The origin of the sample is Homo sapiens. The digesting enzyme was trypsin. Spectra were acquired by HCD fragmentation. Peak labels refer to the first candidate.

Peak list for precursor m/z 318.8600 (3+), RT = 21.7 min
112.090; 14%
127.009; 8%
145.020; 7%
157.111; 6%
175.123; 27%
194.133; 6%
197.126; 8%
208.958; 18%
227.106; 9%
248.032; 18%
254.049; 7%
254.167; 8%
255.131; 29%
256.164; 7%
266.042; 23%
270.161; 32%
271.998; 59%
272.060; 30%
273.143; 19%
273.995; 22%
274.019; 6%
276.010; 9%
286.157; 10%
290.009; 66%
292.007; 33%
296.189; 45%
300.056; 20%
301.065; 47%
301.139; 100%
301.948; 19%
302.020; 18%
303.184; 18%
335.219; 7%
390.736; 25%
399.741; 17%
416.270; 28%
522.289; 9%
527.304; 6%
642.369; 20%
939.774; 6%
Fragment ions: 175.123 = y1 +R | 303.184 = y2 +Q | 416.270 = y3 +L | 642.369 = y5 +PE | 399.741 = y6 2+ +R | 157.111 = b2 2+ +RR | 270.161 = b4 2+ +PE | 390.736 = b6 2+ +LQ | 286.157 = y2-NH3 | 527.304 = y4-H2O | 296.189 = b2-NH3 | 197.126 = b3-NH3 2+ | 522.289 = b4-NH3 | 112.090 = immonium R-NH3
Proposed sequence: RRPELQR
Certainty: 90%
Alternative assignments: n/a
Formula: C39H71N17O11
Monoisotopic mass: 953.5519 Da
Precursor error: +6.6 ppm
Protein: E3 ubiquitin-protein ligase RNF135 (RNF135, Q8IUD6)